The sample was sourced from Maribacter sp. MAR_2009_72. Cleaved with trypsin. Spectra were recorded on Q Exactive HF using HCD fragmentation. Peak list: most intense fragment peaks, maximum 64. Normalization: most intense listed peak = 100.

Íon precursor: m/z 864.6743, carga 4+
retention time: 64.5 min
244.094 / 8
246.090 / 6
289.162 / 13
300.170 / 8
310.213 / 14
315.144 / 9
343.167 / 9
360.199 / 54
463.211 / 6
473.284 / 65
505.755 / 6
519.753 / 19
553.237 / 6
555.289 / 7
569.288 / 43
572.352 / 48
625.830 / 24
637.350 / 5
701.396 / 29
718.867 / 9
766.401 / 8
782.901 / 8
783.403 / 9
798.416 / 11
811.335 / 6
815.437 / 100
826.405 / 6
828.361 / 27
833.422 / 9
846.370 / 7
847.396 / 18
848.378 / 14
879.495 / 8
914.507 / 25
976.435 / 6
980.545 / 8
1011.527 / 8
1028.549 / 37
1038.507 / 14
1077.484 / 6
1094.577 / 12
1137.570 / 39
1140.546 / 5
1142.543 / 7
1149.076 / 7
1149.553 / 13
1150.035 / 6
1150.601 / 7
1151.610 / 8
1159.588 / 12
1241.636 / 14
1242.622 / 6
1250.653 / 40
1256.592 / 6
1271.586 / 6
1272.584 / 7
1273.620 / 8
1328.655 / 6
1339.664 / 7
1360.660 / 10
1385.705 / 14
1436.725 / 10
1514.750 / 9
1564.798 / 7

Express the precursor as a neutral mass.
It is 3454.668 Da, since (m/z − 1.00728) × 4 gives that value.

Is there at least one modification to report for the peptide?
Nope.

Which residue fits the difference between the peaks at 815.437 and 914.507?
Gap of 99.070 observed, consistent with residue mass 99.068 for valine (V).

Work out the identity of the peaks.
289.162 -> y2+ +NR | 360.199 -> y3+ +A | 473.284 -> y4+ +I | 572.352 -> y5+ +V | 701.396 -> y6+ +E | 815.437 -> y7+ +N | 914.507 -> y8+ +V | 1028.549 -> y9+ +N | 1159.588 -> y10+ +M | 1273.620 -> y11+ +N | 1360.660 -> y12+ +S | 553.237 -> b5+ | 828.361 -> b7+ +QF | 463.211 -> b8++ +P | 1038.507 -> b9+ +L | 519.753 -> b9++ | 1137.570 -> b10+ +V | 569.288 -> b10++ | 1250.653 -> b11+ +I | 625.830 -> b11++ | 1436.725 -> b12+ +W | 718.867 -> b12++ | 1564.798 -> b13+ +Q | 782.901 -> b13++ | 833.422 -> b14++ +T | 1271.586 -> b23++ | 798.416 -> y7-NH3+ | 1011.527 -> y9-NH3+ | 1256.592 -> y11-NH3+ | 811.335 -> b7-NH3+ | 1140.546 -> b21-NH3++ | 244.094 -> internal-DQ | 246.090 -> internal-NM | 300.170 -> internal-IW | 310.213 -> internal-PLV | 315.144 -> internal-WQ | 783.403 -> b13++ 13C

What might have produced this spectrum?
GKHDDQFPLVIWQTGSGTQSNMNVNEVIANR (confidence 0.99)

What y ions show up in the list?
y2, y3, y4, y5, y6, y7, y8, y9, y10, y11 and y12.

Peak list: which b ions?
b5, b7, b8, b9, b10, b11, b12, b13, b14 and b23.

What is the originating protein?
Fumarate hydratase class II (fumC, A0A223V0G4, Maribacter cobaltidurans), residues 83 to 113.

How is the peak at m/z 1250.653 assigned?
m/z 1250.653, ion b11+, the first 11 residues (GKHDDQFPLVI), charge 1+.